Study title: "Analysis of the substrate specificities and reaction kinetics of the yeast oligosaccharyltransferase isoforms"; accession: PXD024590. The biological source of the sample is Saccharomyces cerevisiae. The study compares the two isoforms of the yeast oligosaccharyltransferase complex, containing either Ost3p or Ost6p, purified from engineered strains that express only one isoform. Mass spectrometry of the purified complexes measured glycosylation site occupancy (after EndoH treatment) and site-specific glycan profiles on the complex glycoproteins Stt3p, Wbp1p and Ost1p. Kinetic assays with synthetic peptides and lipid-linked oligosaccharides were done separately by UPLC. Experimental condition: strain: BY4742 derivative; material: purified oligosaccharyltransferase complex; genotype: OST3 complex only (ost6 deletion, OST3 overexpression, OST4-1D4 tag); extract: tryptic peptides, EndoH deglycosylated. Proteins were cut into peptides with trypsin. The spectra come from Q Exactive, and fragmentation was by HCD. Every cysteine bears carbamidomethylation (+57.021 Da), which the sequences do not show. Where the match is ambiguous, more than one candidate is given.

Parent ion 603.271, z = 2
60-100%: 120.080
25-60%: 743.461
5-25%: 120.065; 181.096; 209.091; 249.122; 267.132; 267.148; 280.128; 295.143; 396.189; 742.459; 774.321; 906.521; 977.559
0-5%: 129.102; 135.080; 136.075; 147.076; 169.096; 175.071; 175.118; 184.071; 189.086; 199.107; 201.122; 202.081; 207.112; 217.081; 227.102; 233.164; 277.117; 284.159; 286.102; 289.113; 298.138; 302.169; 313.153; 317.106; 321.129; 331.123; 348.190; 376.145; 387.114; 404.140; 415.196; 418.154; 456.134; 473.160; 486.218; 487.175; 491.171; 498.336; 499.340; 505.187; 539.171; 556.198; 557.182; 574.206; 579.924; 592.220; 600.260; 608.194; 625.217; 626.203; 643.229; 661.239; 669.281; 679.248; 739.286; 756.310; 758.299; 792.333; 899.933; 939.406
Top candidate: SSNSDTSIFFT
P(correct): 99%
PTMs: none
Elemental formula: C52H76N12O21
Theoretical neutral mass: 1204.5248 Da
Explained intensity: 60%
Source protein: Dolichyl-diphosphooligosaccharide--protein glycosyltransferase subunit 3 (OST3, P48439)
Residues: 99-109
Assignments:
* 120.07 = y1
* 120.08 = F immonium
* 147.08 = a2
* 175.07 = b2
* 184.07 = SN-H2O internal
* 189.09 = TS internal
* 201.12 = SI internal
* 202.08 = SN internal
* 217.08 = DT internal
* 249.12 = y2-H2O
* 267.13 = y2
* 267.15 = FF-CO internal
* 284.16 = TSI-H2O internal
* 289.11 = b3
* 295.14 = FF internal
* 302.17 = TSI internal
* 317.11 = NSD internal
* 348.19 = SIF internal
* 376.15 = b4
* 396.19 = y3-H2O
* 404.14 = SNSD internal
* 418.15 = NSDT internal
* 473.16 = b5-H2O
* 491.17 = b5
* 574.21 = b6-H2O
* 592.22 = b6
* 661.24 = b7-H2O
* 679.25 = b7
* 774.32 = b8-H2O
* 792.33 = b8
* 939.41 = b9